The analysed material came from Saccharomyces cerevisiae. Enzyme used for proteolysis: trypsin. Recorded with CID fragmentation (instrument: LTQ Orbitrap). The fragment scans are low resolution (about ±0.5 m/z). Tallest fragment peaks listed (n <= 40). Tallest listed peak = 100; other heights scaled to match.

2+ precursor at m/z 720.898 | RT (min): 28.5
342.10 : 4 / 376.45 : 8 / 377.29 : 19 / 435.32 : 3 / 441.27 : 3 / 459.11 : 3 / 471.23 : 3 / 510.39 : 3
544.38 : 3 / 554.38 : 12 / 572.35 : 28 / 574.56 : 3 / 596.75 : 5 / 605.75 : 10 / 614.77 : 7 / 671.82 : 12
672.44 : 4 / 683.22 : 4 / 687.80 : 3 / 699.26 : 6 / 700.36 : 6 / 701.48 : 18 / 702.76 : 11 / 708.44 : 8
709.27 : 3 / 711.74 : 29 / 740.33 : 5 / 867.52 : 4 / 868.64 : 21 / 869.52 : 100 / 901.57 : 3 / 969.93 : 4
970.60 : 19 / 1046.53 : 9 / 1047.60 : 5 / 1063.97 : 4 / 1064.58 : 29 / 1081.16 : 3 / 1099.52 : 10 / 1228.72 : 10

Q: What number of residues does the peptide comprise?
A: A total of 13 residues.

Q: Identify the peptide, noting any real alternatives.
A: VIEETPAPNLPEK[Label:2H(4)]
Estimated probability: 0.99

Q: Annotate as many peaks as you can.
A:
377.29 y3
435.32 y8++
471.23 b4
544.38 a5
554.38 b5-H2O
572.35 b5
614.77 y11++
671.82 y12++
701.48 y6
711.74 precursor-H2O++
740.33 b7
869.52 y8
970.60 y9
1046.53 b10-H2O
1064.58 b10
1099.52 y10
1228.72 y11

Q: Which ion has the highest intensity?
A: At m/z 869.52 the ion is y8, which denotes the last 8 residues (PAPNLPEK), charge 1+.